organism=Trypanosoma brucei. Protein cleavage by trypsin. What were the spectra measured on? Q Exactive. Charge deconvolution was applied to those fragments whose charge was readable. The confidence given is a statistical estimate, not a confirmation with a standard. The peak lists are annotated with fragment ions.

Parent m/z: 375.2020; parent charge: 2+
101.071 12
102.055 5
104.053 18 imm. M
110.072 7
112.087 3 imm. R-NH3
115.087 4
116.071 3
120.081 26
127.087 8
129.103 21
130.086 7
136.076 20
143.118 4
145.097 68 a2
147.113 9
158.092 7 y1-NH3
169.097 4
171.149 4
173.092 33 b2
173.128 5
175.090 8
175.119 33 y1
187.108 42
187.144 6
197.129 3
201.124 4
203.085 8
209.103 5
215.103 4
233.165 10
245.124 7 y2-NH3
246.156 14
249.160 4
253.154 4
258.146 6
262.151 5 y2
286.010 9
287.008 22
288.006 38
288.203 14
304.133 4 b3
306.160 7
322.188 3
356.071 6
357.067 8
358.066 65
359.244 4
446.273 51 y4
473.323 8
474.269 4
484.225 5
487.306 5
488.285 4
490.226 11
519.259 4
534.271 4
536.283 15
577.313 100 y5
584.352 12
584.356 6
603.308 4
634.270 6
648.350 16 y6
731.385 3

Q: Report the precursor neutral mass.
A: 748.389 Da = 2 × (m/z − 1.00728).

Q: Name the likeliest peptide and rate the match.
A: TAMALSR 0.98

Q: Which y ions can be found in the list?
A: y1, y2, y4, y5 and y6.

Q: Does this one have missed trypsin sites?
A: None.

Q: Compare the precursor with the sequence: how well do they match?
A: The deviation from the calculated m/z of 375.2024 is -0.9 ppm.

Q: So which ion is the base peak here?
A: You are looking at y5 at m/z 577.313, which corresponds to the last 5 residues (MALSR), charge 1+.